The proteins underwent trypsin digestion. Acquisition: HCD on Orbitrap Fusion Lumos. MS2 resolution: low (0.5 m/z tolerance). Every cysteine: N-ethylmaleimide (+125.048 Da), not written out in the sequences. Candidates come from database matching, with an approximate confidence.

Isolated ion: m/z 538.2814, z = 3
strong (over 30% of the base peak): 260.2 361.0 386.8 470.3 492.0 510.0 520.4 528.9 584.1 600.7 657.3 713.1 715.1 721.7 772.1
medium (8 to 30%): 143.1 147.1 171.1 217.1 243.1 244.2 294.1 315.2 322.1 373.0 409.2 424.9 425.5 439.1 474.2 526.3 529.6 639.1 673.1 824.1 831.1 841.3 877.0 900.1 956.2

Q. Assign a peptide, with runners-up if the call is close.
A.
#1 AHLSTFDQENPLLK - 98%

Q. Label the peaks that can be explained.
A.
m/z 147.1: y1
m/z 260.2: y2
m/z 294.1: a3
m/z 322.1: b3
m/z 373.0: y3
m/z 386.8: b7(2+)
m/z 409.2: b4
m/z 470.3: y4
m/z 510.0: b5
m/z 584.1: y5
m/z 639.1: b6-H2O
m/z 657.3: b6
m/z 713.1: y6
m/z 841.3: y7
m/z 956.2: y8

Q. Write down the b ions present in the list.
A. b3, b4, b5, b6 and b7.